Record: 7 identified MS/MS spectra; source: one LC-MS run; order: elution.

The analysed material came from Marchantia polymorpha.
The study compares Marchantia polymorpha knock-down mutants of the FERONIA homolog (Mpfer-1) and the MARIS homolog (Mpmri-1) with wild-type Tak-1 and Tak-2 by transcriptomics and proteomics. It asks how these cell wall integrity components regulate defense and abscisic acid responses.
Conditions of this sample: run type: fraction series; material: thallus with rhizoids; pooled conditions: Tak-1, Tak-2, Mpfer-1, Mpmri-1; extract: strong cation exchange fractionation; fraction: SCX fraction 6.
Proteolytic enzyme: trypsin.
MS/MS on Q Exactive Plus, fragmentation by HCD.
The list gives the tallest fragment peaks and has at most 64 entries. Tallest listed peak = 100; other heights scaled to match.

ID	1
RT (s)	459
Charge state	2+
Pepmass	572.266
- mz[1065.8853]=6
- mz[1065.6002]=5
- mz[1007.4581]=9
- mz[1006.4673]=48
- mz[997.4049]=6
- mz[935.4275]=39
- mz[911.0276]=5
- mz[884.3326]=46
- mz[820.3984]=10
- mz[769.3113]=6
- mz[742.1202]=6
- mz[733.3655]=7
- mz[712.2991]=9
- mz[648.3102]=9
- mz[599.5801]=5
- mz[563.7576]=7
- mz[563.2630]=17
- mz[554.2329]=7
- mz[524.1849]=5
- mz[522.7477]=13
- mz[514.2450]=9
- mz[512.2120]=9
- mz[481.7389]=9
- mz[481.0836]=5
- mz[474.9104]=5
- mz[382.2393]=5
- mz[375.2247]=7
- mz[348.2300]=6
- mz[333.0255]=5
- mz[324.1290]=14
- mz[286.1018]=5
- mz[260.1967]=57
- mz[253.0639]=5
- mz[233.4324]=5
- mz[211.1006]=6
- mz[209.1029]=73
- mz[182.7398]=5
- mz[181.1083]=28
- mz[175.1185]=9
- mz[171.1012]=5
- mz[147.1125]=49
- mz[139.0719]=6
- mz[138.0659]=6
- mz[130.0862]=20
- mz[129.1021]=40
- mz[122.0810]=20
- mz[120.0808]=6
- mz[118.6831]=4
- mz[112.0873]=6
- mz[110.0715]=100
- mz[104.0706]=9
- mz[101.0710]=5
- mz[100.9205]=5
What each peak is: immonium Q = 101.07, immonium H = 110.07, y1-H2O = 129.10, y1-NH3 = 130.09, y1 = 147.11, a2 = 181.11, b2 = 209.10, y2 = 260.20, b3 = 324.13, y3 = 375.22, b5 = 512.21, precursor-H2O++ = 563.26, precursor-NH3++ = 563.76, y6 = 733.37, b7 = 769.31, y7 = 820.40, b8 = 884.33, y8 = 935.43, b9 = 997.40, y9 = 1006.47
Top candidate: HADSTQEDLK (confidence 99%)
Molecular formula: C46H74N14O20
From protein: Uncharacterized protein (AXG93_4620s1560, A0A176VYA8)

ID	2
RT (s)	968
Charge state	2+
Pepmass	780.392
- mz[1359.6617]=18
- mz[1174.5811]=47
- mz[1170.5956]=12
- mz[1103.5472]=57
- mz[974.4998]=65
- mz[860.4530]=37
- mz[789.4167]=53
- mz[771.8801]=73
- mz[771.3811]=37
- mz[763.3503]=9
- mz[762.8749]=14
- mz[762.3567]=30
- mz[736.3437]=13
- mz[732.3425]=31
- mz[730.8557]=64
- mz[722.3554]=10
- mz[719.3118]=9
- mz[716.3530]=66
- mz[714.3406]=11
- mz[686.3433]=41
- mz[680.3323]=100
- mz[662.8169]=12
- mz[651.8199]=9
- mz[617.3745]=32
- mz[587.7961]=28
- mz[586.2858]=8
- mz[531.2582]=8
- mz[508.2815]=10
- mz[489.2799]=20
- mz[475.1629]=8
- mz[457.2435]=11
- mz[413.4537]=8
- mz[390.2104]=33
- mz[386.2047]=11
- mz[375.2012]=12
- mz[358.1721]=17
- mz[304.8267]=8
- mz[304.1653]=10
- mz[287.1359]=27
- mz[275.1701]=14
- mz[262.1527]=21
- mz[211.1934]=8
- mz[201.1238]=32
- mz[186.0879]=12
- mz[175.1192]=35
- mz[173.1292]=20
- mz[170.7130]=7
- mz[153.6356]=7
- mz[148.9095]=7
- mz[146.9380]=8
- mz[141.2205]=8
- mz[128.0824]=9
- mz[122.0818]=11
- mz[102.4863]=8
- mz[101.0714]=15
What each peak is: immonium Q = 101.07, a2 = 173.13, y1 = 175.12, internal GQ = 186.09, b2 = 201.12, y2 = 262.15, internal TGQ = 287.14, internal TGQA = 358.17, b4 = 386.20, y3 = 390.21, b5 = 457.24, y4 = 489.28, b6 = 586.29, y11++ = 587.80, y5 = 617.37, y12++ = 651.82, y13++ = 680.33, y14-NH3++ = 722.36, y14++ = 730.86, precursor-H2O++ = 771.38, precursor-NH3++ = 771.88, y7 = 789.42, y8 = 860.45, y9 = 974.50, y10 = 1103.55, y11 = 1174.58, y13 = 1359.66
Top candidate: VTGQAENAGDKVQSR (confidence 99%)
Molecular formula: C62H106N22O25
From protein: Uncharacterized protein (AXG93_1478s1080, A0A176VNK7)

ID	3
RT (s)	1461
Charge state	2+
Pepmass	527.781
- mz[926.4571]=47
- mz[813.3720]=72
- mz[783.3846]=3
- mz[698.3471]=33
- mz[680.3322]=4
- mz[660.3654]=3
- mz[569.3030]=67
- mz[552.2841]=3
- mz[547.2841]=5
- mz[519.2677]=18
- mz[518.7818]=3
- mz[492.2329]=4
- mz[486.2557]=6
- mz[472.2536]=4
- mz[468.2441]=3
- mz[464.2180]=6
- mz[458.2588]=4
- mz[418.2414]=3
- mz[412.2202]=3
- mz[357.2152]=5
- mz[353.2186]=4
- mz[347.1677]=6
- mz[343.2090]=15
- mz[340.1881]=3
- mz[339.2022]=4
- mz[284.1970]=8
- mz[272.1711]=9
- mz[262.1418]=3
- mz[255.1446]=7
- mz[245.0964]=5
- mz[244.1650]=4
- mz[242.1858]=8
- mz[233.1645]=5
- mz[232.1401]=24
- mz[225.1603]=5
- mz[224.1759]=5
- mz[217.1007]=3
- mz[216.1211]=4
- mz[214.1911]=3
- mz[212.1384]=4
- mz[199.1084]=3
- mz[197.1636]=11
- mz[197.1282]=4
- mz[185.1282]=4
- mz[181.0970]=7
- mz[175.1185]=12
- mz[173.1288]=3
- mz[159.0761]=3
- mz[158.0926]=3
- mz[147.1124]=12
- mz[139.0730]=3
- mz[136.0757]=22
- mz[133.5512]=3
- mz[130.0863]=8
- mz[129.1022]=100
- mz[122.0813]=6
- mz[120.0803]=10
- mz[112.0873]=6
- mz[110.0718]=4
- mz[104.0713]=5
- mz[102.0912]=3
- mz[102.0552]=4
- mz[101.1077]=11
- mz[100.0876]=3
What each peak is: a1 = 101.11, immonium E = 102.06, immonium R-NH3 = 112.09, y1-NH3 = 158.09, y1 = 175.12, a2 = 214.19, b2-H2O = 224.18, b2-NH3 = 225.16, b2 = 242.19, y2-NH3 = 255.14, y2 = 272.17, b3-H2O = 339.20, b3-NH3 = 340.19, y3 = 343.21, b3 = 357.22, a4 = 458.26, b4-H2O = 468.24, y4 = 472.25, b4 = 486.26, precursor-NH3++ = 519.27, y5 = 569.30, y6-H2O = 680.33, y6 = 698.35, b7 = 783.38, y7 = 813.37, y8 = 926.46
Top candidate: KLDEPEAPR (confidence 99%)
Molecular formula: C45H75N13O16

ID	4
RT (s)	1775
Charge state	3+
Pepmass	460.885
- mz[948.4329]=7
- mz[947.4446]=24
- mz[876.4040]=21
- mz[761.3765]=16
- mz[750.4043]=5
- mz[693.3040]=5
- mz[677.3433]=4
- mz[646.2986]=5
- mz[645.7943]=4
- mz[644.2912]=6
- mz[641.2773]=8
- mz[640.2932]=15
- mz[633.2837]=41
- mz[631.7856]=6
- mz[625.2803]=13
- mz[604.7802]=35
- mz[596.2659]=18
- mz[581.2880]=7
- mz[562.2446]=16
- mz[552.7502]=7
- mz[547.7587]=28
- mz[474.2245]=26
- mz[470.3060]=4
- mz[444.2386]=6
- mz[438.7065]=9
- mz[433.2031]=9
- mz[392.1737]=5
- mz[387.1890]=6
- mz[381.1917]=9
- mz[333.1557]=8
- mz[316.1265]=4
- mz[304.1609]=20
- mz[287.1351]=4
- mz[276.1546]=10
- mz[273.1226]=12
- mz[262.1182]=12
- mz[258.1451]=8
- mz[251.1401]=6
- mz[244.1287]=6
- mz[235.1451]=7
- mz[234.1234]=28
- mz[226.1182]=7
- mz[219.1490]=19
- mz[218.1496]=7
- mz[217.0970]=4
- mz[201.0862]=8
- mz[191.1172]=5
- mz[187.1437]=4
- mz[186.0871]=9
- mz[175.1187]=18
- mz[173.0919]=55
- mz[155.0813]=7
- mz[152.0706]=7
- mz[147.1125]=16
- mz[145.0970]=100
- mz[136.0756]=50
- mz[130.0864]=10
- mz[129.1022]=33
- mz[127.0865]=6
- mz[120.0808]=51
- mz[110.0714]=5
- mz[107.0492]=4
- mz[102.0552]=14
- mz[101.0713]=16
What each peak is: immonium E = 102.06, immonium F = 120.08, a2 = 145.10, b2-H2O = 155.08, b2 = 173.09, y1 = 175.12, internal AN = 186.09, internal AE = 201.09, internal NF-CO = 234.12, internal DK = 244.13, internal NF = 262.12, b3 = 287.14, y2 = 304.16, internal ANF = 333.16, y6++ = 381.19, y3 = 433.20, y7++ = 438.71, y8++ = 474.22, y9++ = 547.76, y4 = 562.24, y10-NH3++ = 596.27, y10++ = 604.78, y11-NH3++ = 631.79, y5 = 633.28, y11++ = 640.29, y6 = 761.38, y7 = 876.40, y8 = 947.44, b9 = 948.43
Top candidate: TANFADKAEEER (confidence 99%)
Molecular formula: C57H89N17O23

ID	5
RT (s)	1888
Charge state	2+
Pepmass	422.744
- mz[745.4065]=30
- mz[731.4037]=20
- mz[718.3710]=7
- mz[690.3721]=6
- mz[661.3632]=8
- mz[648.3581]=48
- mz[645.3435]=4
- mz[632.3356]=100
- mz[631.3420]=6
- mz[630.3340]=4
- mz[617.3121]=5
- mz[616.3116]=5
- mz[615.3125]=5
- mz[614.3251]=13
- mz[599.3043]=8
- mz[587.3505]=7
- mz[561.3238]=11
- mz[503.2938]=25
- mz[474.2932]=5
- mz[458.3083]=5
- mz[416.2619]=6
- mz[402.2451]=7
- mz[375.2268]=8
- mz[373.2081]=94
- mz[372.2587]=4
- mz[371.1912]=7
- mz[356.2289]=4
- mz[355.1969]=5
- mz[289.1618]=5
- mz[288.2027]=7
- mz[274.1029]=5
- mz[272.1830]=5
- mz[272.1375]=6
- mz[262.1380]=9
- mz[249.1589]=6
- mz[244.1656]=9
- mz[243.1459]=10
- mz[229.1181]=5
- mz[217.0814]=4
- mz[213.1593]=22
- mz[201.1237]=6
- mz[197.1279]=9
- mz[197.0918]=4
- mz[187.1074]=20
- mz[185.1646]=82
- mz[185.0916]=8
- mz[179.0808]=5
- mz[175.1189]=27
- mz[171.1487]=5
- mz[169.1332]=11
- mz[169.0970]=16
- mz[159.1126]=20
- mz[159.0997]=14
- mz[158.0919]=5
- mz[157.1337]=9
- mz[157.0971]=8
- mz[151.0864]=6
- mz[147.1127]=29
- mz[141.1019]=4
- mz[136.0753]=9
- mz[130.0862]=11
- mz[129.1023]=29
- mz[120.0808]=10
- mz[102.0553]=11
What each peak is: y1-H2O = 129.10, y1-NH3 = 130.09, y1 = 147.11, a2 = 169.13, b2 = 197.13, y2 = 262.14, b4 = 371.19, y7++ = 373.21, y3 = 375.23, y4 = 474.29, y5 = 561.32, internal PSSVLD = 599.30, y6-H2O = 630.33, y6 = 648.36, y7 = 745.41
Top candidate: VPSSVLDK (confidence 99%)
Molecular formula: C37H65N9O13

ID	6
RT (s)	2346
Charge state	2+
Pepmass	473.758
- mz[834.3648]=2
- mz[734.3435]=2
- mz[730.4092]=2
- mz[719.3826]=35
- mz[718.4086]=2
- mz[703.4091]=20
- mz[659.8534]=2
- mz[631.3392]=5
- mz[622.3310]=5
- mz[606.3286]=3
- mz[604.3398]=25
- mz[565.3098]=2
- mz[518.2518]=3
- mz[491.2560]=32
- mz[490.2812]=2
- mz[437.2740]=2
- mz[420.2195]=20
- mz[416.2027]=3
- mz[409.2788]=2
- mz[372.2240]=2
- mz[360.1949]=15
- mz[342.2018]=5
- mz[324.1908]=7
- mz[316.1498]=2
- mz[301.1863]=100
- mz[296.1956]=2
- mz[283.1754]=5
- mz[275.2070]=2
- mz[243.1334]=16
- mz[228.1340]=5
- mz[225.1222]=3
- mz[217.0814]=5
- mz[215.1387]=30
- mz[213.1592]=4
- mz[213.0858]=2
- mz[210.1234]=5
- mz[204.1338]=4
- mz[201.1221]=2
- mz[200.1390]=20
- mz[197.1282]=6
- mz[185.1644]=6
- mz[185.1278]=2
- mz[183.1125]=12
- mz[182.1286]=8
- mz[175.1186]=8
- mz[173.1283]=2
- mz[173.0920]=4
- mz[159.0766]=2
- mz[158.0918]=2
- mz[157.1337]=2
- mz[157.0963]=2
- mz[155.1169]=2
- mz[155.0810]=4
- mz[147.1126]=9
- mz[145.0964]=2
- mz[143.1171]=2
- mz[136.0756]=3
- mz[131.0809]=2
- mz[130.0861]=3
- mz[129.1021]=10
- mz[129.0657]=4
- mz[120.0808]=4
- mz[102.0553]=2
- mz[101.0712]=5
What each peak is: a1 = 101.07, immonium Y = 136.08, y1-NH3 = 158.09, y1 = 175.12, a2 = 200.14, b2-H2O = 210.12, b2 = 228.13, y6++ = 360.19, y4 = 565.31, y5 = 622.33, y6 = 719.38
Top candidate: QVPGNLYR (confidence 98%)
Molecular formula: C42H67N13O12
Another precursor seems to contribute: EIVLAGTSR [z=2] - b2 = 243.13, b3 = 342.20, y4 = 420.22, y5 = 491.26, y6 = 604.34, y7 = 703.41

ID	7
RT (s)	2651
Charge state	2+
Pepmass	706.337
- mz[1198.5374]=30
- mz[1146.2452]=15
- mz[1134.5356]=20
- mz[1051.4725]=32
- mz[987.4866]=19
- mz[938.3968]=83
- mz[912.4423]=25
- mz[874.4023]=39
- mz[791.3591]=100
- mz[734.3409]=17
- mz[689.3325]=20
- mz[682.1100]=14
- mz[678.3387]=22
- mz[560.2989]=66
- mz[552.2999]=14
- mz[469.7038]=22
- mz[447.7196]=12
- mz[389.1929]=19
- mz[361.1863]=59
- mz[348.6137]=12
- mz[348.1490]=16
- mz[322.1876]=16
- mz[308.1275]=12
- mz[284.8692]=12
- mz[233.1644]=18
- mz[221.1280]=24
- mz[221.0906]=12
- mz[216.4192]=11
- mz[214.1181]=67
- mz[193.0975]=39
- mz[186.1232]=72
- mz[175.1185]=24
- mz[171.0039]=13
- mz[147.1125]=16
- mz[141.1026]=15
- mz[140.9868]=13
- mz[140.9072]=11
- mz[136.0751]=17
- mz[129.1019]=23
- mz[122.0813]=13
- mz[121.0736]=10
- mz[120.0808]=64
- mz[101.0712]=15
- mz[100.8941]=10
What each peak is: immonium F = 120.08, y1 = 175.12, a2 = 186.12, b2 = 214.12, b3 = 361.19, y10++ = 469.70, y8 = 734.34, y9 = 791.36, y10-CH4SO = 874.40, y10 = 938.40, y11-CH4SO = 987.49, y11 = 1051.47, y12 = 1198.54
Top candidate: NVFIM[Oxidation]GGGEGSTAR (confidence 90%)
Molecular formula: C58H94N18O21S
From protein: thermospermine synthase (AXG93_2167s1080, A0A176W456)